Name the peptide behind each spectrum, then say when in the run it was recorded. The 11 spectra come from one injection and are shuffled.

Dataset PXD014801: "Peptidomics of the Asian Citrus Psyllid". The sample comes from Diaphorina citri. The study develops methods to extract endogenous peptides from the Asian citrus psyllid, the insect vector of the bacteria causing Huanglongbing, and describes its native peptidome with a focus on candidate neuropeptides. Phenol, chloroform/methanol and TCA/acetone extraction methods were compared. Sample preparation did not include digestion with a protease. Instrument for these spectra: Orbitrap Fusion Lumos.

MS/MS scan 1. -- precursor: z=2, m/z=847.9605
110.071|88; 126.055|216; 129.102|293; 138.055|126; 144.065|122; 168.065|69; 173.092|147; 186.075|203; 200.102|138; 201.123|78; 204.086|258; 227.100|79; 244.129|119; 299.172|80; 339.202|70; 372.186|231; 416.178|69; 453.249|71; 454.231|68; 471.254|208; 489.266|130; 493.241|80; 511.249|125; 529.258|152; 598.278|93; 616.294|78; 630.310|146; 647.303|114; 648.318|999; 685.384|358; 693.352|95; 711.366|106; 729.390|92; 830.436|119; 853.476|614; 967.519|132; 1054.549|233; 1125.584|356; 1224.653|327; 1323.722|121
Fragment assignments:
129.102 → y1-H2O
173.092 → b2
200.102 → internal AQ
201.123 → y2-NH3
244.129 → b3
299.172 → internal AQV
339.202 → internal APVA
372.186 → b4
453.249 → b5-H2O
454.231 → b5-NH3
471.254 → b5
489.266 → y5
685.384 → y7
711.366 → b8-NH3
853.476 → y9
967.519 → y10
1054.549 → y11
1125.584 → y12
1224.653 → y13
1323.722 → y14
Candidate sequences:
1. TAAQVVASNPAPVAAEAK | 0.99
RT (min): 25.8

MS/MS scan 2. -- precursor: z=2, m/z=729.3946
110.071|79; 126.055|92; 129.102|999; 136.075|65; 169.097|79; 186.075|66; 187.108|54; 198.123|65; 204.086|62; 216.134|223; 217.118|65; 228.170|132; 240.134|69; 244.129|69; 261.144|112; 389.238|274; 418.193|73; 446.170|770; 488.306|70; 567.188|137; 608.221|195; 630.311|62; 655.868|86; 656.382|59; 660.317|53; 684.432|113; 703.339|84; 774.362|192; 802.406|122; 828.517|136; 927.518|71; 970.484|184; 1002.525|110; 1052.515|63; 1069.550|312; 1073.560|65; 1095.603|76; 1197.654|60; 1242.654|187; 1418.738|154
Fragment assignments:
198.123 → b2-H2O
216.134 → b2
261.144 → y2
389.238 → y3
418.193 → b4
488.306 → y4
655.868 → b12++
660.317 → b6
684.432 → y6
774.362 → b7
927.518 → y8
970.484 → b9
1052.515 → b10-NH3
1069.550 → b10
1197.654 → b11
1242.654 → y11
Candidate sequences:
1. SKSDIENPVVKIE | 0.99
RT (min): 29.5

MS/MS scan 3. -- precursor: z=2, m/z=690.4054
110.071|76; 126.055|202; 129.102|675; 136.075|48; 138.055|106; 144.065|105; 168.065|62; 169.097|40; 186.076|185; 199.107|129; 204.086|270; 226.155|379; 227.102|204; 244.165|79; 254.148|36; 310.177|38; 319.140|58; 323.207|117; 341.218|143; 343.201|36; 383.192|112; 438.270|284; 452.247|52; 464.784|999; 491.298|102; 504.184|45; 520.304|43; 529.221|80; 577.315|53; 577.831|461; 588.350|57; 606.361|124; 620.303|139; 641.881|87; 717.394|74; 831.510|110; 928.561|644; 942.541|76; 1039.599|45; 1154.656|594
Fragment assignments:
129.102 → y1-H2O
169.097 → internal PA
199.107 → internal PE-CO
226.155 → b2
227.102 → internal PE
244.165 → y2
323.207 → b3
341.218 → y3
438.270 → y4
452.247 → b4
464.784 → y9++
491.298 → internal PPKPA
520.304 → b10++
577.831 → y11++
588.350 → internal PPKPAP
606.361 → y6
641.881 → y12++
831.510 → y8
928.561 → y9
942.541 → b9
1039.599 → b10
1154.656 → y11
Candidate sequences:
1. PKPEPPKPAPPPK | 0.99
RT (min): 22.1

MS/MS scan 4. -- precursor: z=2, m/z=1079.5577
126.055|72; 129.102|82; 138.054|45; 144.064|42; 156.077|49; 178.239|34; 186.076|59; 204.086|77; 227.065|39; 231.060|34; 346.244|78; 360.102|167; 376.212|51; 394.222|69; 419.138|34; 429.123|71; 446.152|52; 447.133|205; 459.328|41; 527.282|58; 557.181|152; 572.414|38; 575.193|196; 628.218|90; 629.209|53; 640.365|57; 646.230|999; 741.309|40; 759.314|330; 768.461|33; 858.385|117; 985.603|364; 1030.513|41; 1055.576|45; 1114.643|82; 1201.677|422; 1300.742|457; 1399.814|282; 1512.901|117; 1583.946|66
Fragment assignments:
129.102 → y1-H2O
227.065 → b2-H2O
231.060 → internal DD
346.244 → y3
360.102 → b3
419.138 → a4
429.123 → b4-H2O
446.152 → internal DDSQ
447.133 → b4
459.328 → y4
527.282 → internal PSTQL
557.181 → b5-H2O
572.414 → y5
575.193 → b5
628.218 → b6-H2O
629.209 → b6-NH3
640.365 → internal PSTQLI
646.230 → b6
741.309 → b7-H2O
759.314 → b7
858.385 → b8
985.603 → y9
1114.643 → y10
1201.677 → y11
1300.742 → y12
1399.814 → y13
1512.901 → y14
1583.946 → y15
Candidate sequences:
1. [+42.0106]-SDDSQALVVSEPSTQLIKAK | 0.90
RT (min): 35.2

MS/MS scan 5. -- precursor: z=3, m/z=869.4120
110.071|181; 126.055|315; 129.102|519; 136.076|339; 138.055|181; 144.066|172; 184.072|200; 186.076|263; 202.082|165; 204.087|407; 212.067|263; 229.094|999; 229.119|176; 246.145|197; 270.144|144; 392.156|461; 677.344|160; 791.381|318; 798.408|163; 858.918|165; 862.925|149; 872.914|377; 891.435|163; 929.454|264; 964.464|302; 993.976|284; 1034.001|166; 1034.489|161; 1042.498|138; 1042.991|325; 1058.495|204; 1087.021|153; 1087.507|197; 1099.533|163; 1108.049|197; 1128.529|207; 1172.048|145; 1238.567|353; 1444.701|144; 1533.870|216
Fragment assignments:
110.071 → imm. H
136.076 → imm. Y
184.072 → internal SN-H2O
202.082 → internal SN
212.067 → b2-NH3
229.094 → b2
229.119 → y2-NH3
246.145 → y2
392.156 → b3
791.381 → b14++
872.914 → b15++
929.454 → b16++
964.464 → b8
993.976 → b17++
1058.495 → b18++
1099.533 → y20-NH3++
1108.049 → y20++
1128.529 → b20-H2O++
1172.048 → b21-H2O++
1444.701 → b13
Candidate sequences:
1. NNYPGYRVPPGTQHYIEEGTSNL | 0.99
RT (min): 32.9

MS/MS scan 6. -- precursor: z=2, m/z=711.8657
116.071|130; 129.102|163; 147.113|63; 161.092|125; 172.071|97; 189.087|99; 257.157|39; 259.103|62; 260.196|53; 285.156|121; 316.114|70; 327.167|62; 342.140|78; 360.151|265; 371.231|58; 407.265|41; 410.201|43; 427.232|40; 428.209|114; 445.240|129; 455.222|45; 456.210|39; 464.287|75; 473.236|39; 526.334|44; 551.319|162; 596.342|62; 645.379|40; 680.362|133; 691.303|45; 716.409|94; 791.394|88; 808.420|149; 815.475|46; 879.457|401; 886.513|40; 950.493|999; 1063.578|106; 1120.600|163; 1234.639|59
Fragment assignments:
129.102 → y1-H2O
147.113 → y1
161.092 → a2
172.071 → internal NG
189.087 → b2
259.103 → internal SNG
260.196 → y2
285.156 → internal NGI
342.140 → b4-H2O
360.151 → b4
407.265 → y3
445.240 → a5
455.222 → b5-H2O
456.210 → b5-NH3
464.287 → y4
473.236 → b5
551.319 → y5
680.362 → y6
791.394 → y7-NH3
808.420 → y7
879.457 → y8
950.493 → y9
1063.578 → y10
1120.600 → y11
1234.639 → y12
Candidate sequences:
1. TSNGIAAQESGFLK | 0.99
RT (min): 30.6

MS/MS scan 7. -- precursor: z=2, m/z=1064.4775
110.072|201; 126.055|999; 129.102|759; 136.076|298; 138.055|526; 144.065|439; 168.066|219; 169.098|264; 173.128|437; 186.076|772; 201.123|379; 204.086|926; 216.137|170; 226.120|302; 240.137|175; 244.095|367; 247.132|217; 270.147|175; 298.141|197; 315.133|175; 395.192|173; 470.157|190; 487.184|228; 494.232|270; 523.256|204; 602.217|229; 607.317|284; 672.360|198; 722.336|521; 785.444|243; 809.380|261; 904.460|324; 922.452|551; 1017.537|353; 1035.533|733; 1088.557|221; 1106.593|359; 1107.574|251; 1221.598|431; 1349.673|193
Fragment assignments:
136.076 → imm. Y
247.132 → y2
315.133 → internal ADQ
487.184 → internal DQNE
494.232 → b4
607.317 → b5
722.336 → b6
809.380 → b7
904.460 → b8-H2O
922.452 → b8
1017.537 → b9-H2O
1035.533 → b9
1088.557 → b10-H2O
1106.593 → b10
1221.598 → b11
1349.673 → b12
Candidate sequences:
1. YSKDLDSLLADQNEDSSID | 0.99
RT (min): 35.8

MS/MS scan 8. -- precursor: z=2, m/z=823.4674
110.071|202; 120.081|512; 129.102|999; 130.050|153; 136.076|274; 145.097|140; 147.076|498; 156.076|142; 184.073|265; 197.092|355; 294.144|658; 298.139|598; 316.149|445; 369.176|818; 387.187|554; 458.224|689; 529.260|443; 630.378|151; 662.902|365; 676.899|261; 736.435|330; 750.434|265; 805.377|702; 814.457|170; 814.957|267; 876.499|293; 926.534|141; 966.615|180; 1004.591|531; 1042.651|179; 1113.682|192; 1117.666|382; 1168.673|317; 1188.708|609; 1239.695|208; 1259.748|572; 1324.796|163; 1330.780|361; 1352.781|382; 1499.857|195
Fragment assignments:
120.081 → imm. F
130.050 → y1-NH3
147.076 → y1
197.092 → b2-H2O
294.144 → y2
298.139 → b3-H2O
316.149 → b3
369.176 → b4-H2O
387.187 → b4
458.224 → b5
529.260 → b6
630.378 → y11++
676.899 → b13++
750.434 → b14++
814.457 → precursor-H2O++
814.957 → precursor-NH3++
876.499 → y7
926.534 → b9
1004.591 → y8
1117.666 → y9
1168.673 → b11
1188.708 → y10
1239.695 → b12
1259.748 → y11
1324.796 → a13
1330.780 → y12
1352.781 → b13
1499.857 → b14
Candidate sequences:
1. [+42.0106]-TATAAALKRLEALFQ | 0.99
RT (min): 57.6

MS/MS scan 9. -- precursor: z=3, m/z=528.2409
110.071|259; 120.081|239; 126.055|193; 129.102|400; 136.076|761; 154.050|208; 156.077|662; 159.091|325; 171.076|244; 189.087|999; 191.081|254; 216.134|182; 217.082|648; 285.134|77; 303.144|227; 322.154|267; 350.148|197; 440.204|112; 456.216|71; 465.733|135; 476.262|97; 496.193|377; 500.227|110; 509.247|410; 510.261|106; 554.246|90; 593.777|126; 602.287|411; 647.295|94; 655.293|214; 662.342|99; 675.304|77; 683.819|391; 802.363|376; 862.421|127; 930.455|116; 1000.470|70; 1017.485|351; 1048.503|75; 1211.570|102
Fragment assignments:
110.071 → imm. H
120.081 → imm. F
136.076 → imm. Y
156.077 → y1
159.091 → imm. W
189.087 → a2
216.134 → internal SK
217.082 → b2
285.134 → y2-H2O
303.144 → y2
322.154 → internal YW-CO
350.148 → internal YW
440.204 → y3
456.216 → y10+++
465.733 → y7++
500.227 → internal FTNH
509.247 → y8++
554.246 → y4
593.777 → y9-NH3++
602.287 → y9++
655.293 → y5
675.304 → y10-NH3++
683.819 → y10++
802.363 → y6
930.455 → y7
1000.470 → y8-NH3
1017.485 → y8
Candidate sequences:
1. SEYWSKFTNHFH | 0.99
RT (min): 38.4

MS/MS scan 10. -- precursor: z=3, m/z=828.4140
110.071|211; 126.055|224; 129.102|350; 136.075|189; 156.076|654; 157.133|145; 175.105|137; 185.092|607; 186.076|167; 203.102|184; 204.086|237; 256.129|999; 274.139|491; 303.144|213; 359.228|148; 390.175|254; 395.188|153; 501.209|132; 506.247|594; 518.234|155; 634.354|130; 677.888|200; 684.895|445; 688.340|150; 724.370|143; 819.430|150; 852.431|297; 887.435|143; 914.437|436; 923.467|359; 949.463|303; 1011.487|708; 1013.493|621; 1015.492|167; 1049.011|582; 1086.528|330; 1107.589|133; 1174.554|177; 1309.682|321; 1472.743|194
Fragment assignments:
110.071 → imm. H
136.075 → imm. Y
156.076 → y1
175.105 → a2
185.092 → b2-H2O
203.102 → b2
256.129 → b3-H2O
274.139 → b3
303.144 → y2
390.175 → y3
501.209 → y4-NH3
506.247 → y9++
518.234 → y4
688.340 → y6
914.437 → y8
949.463 → y17++
1011.487 → y9
1013.493 → y19++
1049.011 → y20++
1174.554 → y10
1309.682 → b14
1472.743 → b15
Candidate sequences:
1. TTAIAGAPIRGNADYPPEAVQSFH | 0.99
RT (min): 33.1

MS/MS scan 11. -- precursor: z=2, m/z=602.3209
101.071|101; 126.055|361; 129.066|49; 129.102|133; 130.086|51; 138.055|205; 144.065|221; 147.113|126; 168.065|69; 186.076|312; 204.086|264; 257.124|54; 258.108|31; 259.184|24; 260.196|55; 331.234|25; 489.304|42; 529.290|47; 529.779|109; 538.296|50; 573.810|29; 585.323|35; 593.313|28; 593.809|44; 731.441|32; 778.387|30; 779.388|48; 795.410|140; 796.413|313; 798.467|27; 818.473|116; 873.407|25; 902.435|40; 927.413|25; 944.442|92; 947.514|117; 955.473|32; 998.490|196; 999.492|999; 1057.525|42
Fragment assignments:
101.071 → a2
129.066 → b2
129.102 → y1-H2O
130.086 → y1-NH3
147.113 → y1
257.124 → b3
260.196 → y2
331.234 → y3
489.304 → y5
529.290 → y10-H2O++
529.779 → y10-NH3++
538.296 → y10++
573.810 → y11++
593.313 → precursor-H2O++
593.809 → precursor-NH3++
731.441 → y7
818.473 → y8
873.407 → b9
927.413 → b10-NH3
944.442 → b10
947.514 → y9
1057.525 → b11
Candidate sequences:
1. GAQESNKSAAIK | 0.99
RT (min): 12.5